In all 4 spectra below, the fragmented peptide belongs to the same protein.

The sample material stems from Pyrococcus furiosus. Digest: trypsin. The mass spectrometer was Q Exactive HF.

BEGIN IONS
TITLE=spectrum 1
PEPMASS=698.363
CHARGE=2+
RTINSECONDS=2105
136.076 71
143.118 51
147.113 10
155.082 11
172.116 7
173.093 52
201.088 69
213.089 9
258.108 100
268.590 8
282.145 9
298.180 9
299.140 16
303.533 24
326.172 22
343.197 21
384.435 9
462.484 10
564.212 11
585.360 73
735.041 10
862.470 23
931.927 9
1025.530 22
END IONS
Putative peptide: AEGIYYNPDIIK
Estimated confidence: almost certain
Fragment ions:
mz,ion
147.113,y1
585.360,y5
862.470,y7
1025.530,y8
201.088,b2
258.108,b3
173.093,a2
213.089,int(PD)
326.172,int(PDI)
136.076,Y immonium

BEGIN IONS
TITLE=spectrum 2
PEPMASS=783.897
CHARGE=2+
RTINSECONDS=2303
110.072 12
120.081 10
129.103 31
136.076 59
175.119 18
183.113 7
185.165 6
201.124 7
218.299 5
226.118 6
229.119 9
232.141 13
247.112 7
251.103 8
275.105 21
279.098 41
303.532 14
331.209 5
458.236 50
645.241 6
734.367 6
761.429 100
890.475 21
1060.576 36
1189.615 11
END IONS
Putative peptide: YDVEGLEPGLYVGR
Estimated confidence: almost certain
Fragment ions:
mz,ion
175.119,y1
232.141,y2
331.209,y3
761.429,y7
890.475,y8
1060.576,y10
1189.615,y11
279.098,b2
251.103,a2
201.124,int(VE-CO)
229.119,int(VE)
136.076,Y immonium

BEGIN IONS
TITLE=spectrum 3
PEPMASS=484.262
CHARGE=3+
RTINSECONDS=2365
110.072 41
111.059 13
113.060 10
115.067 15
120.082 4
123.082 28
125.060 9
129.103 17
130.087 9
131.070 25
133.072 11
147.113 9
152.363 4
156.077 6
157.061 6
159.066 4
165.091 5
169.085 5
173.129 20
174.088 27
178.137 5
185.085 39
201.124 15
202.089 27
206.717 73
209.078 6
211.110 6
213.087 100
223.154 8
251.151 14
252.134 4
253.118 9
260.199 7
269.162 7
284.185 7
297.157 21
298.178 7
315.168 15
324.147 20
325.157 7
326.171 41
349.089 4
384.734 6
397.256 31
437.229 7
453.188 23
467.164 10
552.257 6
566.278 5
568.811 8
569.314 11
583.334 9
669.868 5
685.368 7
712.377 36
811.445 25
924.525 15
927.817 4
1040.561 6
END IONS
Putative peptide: NSIPDIVEWHIK
Estimated confidence: almost certain
Fragment ions:
mz,ion
147.113,y1
260.199,y2
397.256,y3
583.334,y4
712.377,y5
811.445,y6
924.525,y7
568.811,y9 2+
315.168,b3
129.103,y1-H2O
130.087,y1-NH3
297.157,b3-H2O
174.088,a2
298.178,int(SIP)
326.171,int(IPD)
437.229,int(WHI)
453.188,int(EWH)
552.257,int(VEWH)
110.072,H immonium
569.314,y9 2+ isotope

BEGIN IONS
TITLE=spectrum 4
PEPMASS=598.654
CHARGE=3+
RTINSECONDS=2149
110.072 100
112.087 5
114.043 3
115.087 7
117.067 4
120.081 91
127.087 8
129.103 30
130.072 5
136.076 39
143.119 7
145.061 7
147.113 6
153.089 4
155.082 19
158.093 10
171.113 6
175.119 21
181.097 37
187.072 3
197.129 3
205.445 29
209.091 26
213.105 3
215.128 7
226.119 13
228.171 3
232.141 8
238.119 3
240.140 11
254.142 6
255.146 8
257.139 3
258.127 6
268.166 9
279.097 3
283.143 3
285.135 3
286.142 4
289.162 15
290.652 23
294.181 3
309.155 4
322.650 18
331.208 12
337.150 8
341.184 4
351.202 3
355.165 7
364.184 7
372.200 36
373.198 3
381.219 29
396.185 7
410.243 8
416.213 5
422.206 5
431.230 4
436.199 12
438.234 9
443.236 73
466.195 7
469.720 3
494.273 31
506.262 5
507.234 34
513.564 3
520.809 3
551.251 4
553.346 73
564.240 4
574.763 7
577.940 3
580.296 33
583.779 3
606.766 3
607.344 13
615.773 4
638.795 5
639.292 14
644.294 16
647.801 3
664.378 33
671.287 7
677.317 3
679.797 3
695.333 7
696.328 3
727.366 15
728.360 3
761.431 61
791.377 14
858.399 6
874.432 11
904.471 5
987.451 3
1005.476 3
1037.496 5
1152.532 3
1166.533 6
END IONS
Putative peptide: VKYDVEGLEPGLYVGR
Estimated confidence: almost certain
Fragment ions:
mz,ion
175.119,y1
232.141,y2
331.208,y3
494.273,y4
664.378,y6
761.431,y7
381.219,y7 2+
228.171,b2
506.262,b4
904.471,b8
158.093,y1-NH3
268.166,int(PGL)
286.142,int(VEG)
431.230,int(PGLY)
112.087,R-NH3 immonium
136.076,Y immonium

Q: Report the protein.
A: Pyrolysin (pls, P72186).

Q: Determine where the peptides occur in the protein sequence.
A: AEGIYYNPDIIK (609-620), NSIPDIVEWHIK (697-708), VKYDVEGLEPGLYVGR (747-762), YDVEGLEPGLYVGR (749-762).

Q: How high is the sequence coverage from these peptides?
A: Coverage: 40 of 1398 residues, 3%.